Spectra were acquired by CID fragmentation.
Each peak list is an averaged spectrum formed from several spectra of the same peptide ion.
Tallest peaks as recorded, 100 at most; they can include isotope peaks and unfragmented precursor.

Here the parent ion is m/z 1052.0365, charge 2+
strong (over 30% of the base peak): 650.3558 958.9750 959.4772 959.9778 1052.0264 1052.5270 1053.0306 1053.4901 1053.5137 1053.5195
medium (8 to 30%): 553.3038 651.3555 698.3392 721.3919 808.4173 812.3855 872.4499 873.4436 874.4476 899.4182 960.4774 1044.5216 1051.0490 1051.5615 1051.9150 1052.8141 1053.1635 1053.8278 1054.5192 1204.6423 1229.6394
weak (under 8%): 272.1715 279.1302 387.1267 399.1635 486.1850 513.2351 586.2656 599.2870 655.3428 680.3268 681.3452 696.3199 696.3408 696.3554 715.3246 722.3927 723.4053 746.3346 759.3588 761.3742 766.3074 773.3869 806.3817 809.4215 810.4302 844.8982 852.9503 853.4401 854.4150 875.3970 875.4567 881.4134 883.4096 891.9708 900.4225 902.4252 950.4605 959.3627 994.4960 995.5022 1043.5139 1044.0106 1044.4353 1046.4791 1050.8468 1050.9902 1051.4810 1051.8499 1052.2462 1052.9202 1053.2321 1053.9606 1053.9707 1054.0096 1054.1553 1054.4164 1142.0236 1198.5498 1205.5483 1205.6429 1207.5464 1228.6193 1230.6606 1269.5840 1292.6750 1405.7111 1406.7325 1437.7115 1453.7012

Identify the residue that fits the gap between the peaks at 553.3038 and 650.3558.
With a residue mass of 97.0528, proline (P) matches the gap of 97.0520.

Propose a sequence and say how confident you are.
  SVPDWLNSPIWSAPPPSPR (firm)

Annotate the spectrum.
1052.5270 is p²⁺ isotope, 1052.0264 is p²⁺, 650.3558 is y6, 959.4772 is y17²⁺ isotope, 1053.0306 is p²⁺ 2nd isotope, 958.9750 is y17²⁺, 959.9778 is y17²⁺ 2nd isotope, 651.3555 is y6 isotope, 960.4774 is y17²⁺ 3rd isotope, 721.3919 is y7, 808.4173 is y8, 553.3038 is y5, 1204.6423 is y11, 899.4182 is b8, 1044.5216 is p-NH3²⁺ 2nd isotope, 812.3855 is b7, 698.3392 is b6, 1205.6429 is y11 isotope, 722.3927 is y7 isotope, 994.4960 is y9, 995.5022 is y9 isotope, 1044.0106 is p-NH3²⁺ isotope, 881.4134 is b8-H2O, 1453.7012 is b13, 1043.5139 is p-NH3²⁺, 900.4225 is b8 isotope, 723.4053 is y7 2nd isotope, 809.4215 is y8 isotope, 950.4605 is y17-NH3²⁺, 852.9503 is y15²⁺, 1405.7111 is y13, 853.4401 is y15²⁺ isotope, 810.4302 is y8 2nd isotope, 680.3268 is b6-H2O, 399.1635 is int. PDW, 272.1715 is y2

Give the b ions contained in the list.
b6, b7, b8 and b13.

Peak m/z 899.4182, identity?
It is b8 at m/z 899.4182: the first 8 residues (SVPDWLNS), charge 1+.

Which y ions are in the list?
y2, y5, y6, y7, y8, y9, y11, y13, y15 and y17.